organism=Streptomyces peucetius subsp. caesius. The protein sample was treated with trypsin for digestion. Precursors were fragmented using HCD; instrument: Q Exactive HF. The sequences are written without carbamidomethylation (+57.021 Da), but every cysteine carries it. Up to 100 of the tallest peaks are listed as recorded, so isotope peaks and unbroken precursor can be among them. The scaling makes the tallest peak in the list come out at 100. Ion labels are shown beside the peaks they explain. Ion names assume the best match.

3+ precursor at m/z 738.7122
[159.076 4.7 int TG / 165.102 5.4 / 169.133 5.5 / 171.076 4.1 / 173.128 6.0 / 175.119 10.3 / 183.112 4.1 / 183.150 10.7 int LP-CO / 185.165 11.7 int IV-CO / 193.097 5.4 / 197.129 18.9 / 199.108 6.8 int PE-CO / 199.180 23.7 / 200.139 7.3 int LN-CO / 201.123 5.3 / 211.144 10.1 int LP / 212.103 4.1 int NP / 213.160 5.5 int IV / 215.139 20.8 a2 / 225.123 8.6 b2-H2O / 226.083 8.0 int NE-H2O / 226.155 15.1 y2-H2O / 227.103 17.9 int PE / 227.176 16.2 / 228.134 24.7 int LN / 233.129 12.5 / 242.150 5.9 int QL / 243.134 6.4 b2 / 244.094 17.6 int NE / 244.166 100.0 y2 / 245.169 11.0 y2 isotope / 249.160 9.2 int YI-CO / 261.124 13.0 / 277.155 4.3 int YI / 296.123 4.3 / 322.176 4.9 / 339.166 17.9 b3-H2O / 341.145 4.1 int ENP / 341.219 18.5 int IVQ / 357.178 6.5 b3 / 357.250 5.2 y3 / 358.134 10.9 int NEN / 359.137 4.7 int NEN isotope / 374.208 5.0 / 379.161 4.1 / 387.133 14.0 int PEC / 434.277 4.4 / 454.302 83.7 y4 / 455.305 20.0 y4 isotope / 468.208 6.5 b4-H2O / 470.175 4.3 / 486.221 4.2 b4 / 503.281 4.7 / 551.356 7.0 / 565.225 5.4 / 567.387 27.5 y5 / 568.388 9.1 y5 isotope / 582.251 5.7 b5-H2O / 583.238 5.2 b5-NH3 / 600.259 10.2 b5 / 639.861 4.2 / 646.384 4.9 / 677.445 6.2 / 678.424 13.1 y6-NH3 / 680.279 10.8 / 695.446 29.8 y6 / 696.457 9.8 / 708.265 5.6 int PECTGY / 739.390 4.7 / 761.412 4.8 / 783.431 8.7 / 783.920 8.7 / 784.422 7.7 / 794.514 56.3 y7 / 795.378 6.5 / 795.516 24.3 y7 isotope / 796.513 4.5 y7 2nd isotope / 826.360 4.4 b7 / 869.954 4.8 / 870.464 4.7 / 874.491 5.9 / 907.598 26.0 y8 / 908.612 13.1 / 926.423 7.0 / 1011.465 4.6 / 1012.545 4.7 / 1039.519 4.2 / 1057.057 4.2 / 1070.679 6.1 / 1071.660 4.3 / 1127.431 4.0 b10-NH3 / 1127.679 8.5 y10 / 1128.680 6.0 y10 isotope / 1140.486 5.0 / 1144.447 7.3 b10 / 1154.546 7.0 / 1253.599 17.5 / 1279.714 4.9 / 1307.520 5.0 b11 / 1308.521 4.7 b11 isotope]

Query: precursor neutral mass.
It is 2213.115 Da, since (m/z − 1.00728) × 3 gives that value.

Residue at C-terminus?
The residue is lysine (K).

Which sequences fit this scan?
{"ELNENPECTGYIVQLPLPK": "99%"}

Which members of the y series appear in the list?
y2, y3, y4, y5, y6, y7, y8 and y10.

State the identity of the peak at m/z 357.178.
m/z 357.178 is b3: the first 3 residues (ELN), charge 1+.

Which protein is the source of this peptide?
Bifunctional protein FolD (folD, A0ABY6IAA0), residues 84 to 102.

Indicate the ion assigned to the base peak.
You are looking at y2 at m/z 244.166, which corresponds to the last 2 residues (PK), charge 1+.